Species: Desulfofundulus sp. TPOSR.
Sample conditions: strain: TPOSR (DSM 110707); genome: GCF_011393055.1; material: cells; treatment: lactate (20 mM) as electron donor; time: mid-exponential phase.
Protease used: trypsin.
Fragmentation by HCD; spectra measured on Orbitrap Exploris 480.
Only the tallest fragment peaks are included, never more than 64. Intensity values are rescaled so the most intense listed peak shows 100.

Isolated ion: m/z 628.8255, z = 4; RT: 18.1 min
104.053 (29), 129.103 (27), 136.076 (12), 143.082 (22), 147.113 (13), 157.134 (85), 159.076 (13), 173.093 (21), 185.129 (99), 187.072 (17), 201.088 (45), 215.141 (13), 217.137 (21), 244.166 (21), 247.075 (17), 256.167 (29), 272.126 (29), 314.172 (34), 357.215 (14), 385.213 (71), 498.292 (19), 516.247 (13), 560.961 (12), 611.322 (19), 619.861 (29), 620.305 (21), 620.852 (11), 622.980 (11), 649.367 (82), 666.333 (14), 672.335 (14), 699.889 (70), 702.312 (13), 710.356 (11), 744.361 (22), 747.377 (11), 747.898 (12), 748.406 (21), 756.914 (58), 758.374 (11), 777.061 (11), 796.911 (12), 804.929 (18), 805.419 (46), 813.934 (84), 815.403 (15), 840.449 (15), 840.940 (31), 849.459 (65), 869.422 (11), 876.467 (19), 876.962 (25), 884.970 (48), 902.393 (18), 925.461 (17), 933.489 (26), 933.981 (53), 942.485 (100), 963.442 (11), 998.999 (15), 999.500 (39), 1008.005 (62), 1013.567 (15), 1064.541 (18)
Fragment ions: y1 at 147.11 | y8 at 1013.57 | y11^2+ at 620.85 | y12^2+ at 649.37 | y13^2+ at 699.89 | y14^2+ at 756.91 | y15^2+ at 813.93 | y16^2+ at 849.46 | y17^2+ at 884.97 | y19^2+ at 1008.01 | y19^3+ at 672.34 | b2 at 185.13 | b3 at 256.17 | b4 at 385.21 | b5 at 498.29 | b7 at 744.36 | b8 at 815.40 | b21^2+ at 1064.54 | y1-18 at 129.10 | y14-18^2+ at 747.90 | y14-17^2+ at 748.41 | y15-18^2+ at 804.93 | y16-18^2+ at 840.45 | y16-17^2+ at 840.94 | y17-17^2+ at 876.47 | y19-18^2+ at 999.00 | y19-17^2+ at 999.50 | b6-18 at 611.32 | b17-18^2+ at 805.42 | b19-18^2+ at 933.49 | b19-17^2+ at 933.98 | a2 at 157.13 | a4 at 357.22 | internal AA at 143.08 | internal TG at 159.08 | internal AE-28 at 173.09 | internal DA at 187.07 | internal AE at 201.09 | internal MD at 247.08 | internal AAE at 272.13 | internal AEI at 314.17 | imm M at 104.05 | y17-17^2+ isotope at 876.96
Call: LAAEIMDAANNTGGAVKKKEDTHK - 90%
PTMs: none; Formula: C105H178N32O37S; Precursor mass error: -0.9 ppm; Cleavages seen: 14 of 23; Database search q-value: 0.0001; From protein: Small ribosomal subunit protein uS7 (rpsG, A0A1M6LYQ8); Protein positions: 120-143; Observed mass: 2511.273 Da; Residues the ladder does not order: L1-A2, M6-D7, G14-V16, K17-D21, T22-H23